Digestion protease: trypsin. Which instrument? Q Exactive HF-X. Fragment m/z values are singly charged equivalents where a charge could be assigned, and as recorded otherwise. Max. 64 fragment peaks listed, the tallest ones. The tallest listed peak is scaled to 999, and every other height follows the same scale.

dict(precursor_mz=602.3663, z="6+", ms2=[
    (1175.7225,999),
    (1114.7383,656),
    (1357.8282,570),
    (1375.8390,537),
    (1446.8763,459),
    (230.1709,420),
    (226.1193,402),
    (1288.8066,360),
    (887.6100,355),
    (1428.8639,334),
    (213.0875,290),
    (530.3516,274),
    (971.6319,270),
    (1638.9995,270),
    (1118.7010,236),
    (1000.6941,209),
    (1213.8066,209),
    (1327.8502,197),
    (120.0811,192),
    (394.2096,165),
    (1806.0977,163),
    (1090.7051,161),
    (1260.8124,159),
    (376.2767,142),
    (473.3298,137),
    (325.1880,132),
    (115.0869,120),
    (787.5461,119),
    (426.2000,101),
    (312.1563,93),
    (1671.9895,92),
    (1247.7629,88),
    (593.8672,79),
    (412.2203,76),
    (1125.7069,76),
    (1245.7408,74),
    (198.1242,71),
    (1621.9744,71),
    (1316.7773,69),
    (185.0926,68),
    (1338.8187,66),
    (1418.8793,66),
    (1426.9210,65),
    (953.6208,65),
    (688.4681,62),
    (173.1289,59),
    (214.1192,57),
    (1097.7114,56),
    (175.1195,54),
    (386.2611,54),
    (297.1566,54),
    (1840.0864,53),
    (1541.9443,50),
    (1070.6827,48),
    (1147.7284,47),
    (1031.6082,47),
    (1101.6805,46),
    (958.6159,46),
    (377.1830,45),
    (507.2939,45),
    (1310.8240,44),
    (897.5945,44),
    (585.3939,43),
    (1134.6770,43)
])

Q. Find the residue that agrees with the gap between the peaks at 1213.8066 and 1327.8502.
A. Here the gap is 114.0436, a match for asparagine (N) with its residue mass of 114.0429.

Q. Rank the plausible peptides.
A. [+229.1629]-VK[+229.1629]TPSFGISAPQVSIPDVNVNLK[+229.1629]GPK[+229.1629] (0.99)

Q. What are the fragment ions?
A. [(376.2767, "y1 +K[+229.1629]"), (473.3298, "y2 +P"), (530.3516, "y3 +G"), (887.6100, "y4 +K[+229.1629]"), (1000.6941, "y5 +L"), (1114.7383, "y6 +N"), (1213.8066, "y7 +V"), (1327.8502, "y8 +N"), (1426.9210, "y9 +V"), (1541.9443, "y10 +D"), (1638.9995, "y11 +P"), (787.5461, "b3 +[+229.1629]-VK[+229.1629]T"), (971.6319, "b5 +PS"), (1118.7010, "b6 +F"), (1175.7225, "b7 +G"), (1288.8066, "b8 +I"), (1375.8390, "b9 +S"), (1446.8763, "b10 +A"), (1671.9895, "b12 +PQ"), (1097.7114, "y6-NH3"), (1310.8240, "y8-NH3"), (1621.9744, "y11-NH3"), (953.6208, "b5-H2O"), (1101.6805, "b6-NH3"), (1357.8282, "b9-H2O"), (1428.8639, "b10-H2O"), (1840.0864, "b14-H2O"), (1090.7051, "a6"), (1147.7284, "a7"), (1260.8124, "a8"), (1418.8793, "a10"), (185.0926, "internal-PS"), (198.1242, "internal-PQ-CO"), (213.0875, "internal-PD"), (214.1192, "internal-VN"), (226.1193, "internal-PQ"), (297.1566, "internal-APQ"), (312.1563, "internal-PDV"), (325.1880, "internal-PQV"), (412.2203, "internal-PQVS"), (426.2000, "internal-PDVN"), (585.3939, "internal-NLK[+229.1629]"), (120.0811, "immonium F"), (230.1709, "intact tag")]

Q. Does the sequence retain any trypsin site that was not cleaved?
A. 2 left uncut: after K2 and K23.

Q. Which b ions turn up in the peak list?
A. b3, b5, b6, b7, b8, b9, b10 and b12.

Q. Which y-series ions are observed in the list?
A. y1, y2, y3, y4, y5, y6, y7, y8, y9, y10 and y11.